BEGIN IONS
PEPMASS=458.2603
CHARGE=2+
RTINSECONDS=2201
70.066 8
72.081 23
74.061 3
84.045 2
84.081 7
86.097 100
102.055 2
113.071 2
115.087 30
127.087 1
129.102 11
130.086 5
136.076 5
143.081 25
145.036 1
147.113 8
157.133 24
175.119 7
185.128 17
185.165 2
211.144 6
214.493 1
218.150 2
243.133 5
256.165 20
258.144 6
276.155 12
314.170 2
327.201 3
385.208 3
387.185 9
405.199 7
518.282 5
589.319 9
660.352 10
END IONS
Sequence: AALAAIEEK, probability 0.95 / AALAALEEK, probability 0.05
The sequence fits with Ile and with Leu.
Mods: none
Calculated monoisotopic mass: 914.5073 Da
Share of listed intensity explained: 84%
Cleavages seen: 7 of 8
Measured neutral mass: 914.506 Da
Residues whose order the peaks leave open: none
Peak assignments (first sequence): 84.045 = E-H2O immonium, 84.081 = K-NH3 immonium, 86.097 = L/I immonium, 102.055 = E immonium, 115.087 = a2, 129.102 = y1-H2O, 130.086 = y1-NH3, 143.081 = b2, 147.113 = y1, 157.133 = internal AL-CO, 185.128 = internal AL, 243.133 = internal IE, 256.165 = b3, 258.144 = y2-H2O, 276.155 = y2, 314.170 = internal AIE, 327.201 = b4, 385.208 = internal AAIE, 387.185 = y3-H2O, 405.199 = y3, 518.282 = y4, 589.319 = y5, 660.352 = y6

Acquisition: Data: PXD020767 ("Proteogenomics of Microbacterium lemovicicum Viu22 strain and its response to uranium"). The material is from Microbacterium sp. LEw-1055. Recorded for this sample: strain: Viu22. Peptides were generated by digestion with trypsin. Tandem mass spectra were obtained on Q Exactive HF.